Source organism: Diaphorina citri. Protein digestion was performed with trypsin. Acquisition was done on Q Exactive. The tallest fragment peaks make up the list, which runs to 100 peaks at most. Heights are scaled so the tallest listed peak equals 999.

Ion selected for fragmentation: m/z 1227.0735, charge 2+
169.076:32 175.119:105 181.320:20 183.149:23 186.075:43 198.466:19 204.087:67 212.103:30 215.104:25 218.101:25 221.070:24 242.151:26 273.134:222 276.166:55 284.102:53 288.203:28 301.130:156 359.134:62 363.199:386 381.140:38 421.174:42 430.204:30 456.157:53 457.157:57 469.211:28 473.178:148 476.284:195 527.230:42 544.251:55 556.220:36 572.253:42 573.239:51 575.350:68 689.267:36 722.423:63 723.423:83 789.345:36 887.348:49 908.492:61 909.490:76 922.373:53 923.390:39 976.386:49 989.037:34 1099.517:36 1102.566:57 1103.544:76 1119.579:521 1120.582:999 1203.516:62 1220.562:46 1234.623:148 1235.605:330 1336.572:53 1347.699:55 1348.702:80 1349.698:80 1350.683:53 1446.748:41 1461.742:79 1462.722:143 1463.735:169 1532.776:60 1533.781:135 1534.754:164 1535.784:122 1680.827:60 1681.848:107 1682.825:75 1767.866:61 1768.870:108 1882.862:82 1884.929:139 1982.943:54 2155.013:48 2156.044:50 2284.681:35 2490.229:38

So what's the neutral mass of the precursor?
In daltons, 2452.132, from (m/z − 1.00728) × 2.

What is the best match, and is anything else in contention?
NWGDVDSFANLDPNGEFVISTR
P(correct): 99%

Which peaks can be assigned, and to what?
y(1) (175.119) | a(2) (273.134) | y(2) (276.166) | b(2)-NH3 (284.102) | b(2) (301.130) | internal WGD (359.134) | y(3) (363.199) | internal DSFA (421.174) | b(4)-NH3 (456.157) | b(4) (473.178) | y(4) (476.284) | a(5) (544.251) | b(5) (572.253) | y(5) (575.350) | y(6) (722.423) | y(8) (908.492) | y(10)-NH3 (1102.566) | y(10) (1119.579) | y(11) (1234.623) | y(12) (1347.699) | y(12) isotope (1348.702) | y(12) 2nd isotope (1349.698) | y(13) (1461.742) | y(14) (1532.776)

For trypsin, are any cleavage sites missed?
No site was missed.

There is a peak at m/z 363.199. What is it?
The identity of the m/z 363.199 peak is y(3): the last 3 residues (STR), charge 1+.